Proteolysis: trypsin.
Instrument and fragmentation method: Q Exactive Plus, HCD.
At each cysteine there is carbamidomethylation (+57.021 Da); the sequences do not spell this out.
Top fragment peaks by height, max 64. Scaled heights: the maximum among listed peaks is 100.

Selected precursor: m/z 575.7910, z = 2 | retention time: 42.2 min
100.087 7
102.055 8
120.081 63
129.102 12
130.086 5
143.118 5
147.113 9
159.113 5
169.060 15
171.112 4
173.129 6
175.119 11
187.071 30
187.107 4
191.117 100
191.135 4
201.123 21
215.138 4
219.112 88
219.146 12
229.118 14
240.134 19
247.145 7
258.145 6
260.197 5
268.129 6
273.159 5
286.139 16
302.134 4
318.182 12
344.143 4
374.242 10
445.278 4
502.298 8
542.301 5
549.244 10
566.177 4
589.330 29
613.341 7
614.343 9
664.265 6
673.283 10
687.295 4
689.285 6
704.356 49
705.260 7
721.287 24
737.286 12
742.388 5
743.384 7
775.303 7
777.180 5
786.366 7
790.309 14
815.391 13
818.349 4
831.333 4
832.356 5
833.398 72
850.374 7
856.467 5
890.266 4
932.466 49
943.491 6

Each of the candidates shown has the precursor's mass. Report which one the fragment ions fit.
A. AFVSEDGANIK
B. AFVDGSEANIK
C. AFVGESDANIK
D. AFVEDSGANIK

Result: D, AFVEDSGANIK.

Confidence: 0.99
Ion assignments: 102.055 [Imm-E]; 120.081 [Imm-F]; 129.102 [y1-H2O]; 130.086 [y1-NH3]; 147.113 [y1]; 191.117 [a2]; 201.123 [internal VE-CO]; 219.112 [b2]; 229.118 [internal VE]; 247.145 [internal FV]; 260.197 [y2]; 318.182 [b3]; 344.143 [internal VED]; 374.242 [y3]; 445.278 [y4]; 502.298 [y5]; 589.330 [y6]; 704.356 [y7]; 815.391 [y8-H2O]; 833.398 [y8]; 932.466 [y9]